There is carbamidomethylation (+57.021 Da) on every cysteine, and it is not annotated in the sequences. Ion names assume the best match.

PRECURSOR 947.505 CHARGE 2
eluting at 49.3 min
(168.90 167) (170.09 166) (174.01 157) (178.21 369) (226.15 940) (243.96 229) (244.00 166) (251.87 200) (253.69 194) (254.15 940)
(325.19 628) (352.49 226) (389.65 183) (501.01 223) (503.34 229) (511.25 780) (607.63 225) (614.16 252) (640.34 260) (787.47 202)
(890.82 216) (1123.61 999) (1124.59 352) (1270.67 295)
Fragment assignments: 640.34: y5; 1123.61: y10; 1270.67: y11 +F; 254.15: b2 +(+26.02)-NI; 325.19: b3 +A; 511.25: b5 +AD; 226.15: a2
Proposed peptide: (+26.02)-NIAADLFPTALTHNEIK
Estimated probability: 35%
Neutral mass: 1892.995 Da

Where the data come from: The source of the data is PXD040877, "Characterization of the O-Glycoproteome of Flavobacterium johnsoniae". In terms of species, the sample is from Flavobacterium johnsoniae UW101. Conditions of this sample: strain: UW101; extract: SDS-PAGE gel bands, trypsin digest. Digestion protease: trypsin. Note that the instrument was Orbitrap Fusion Lumos.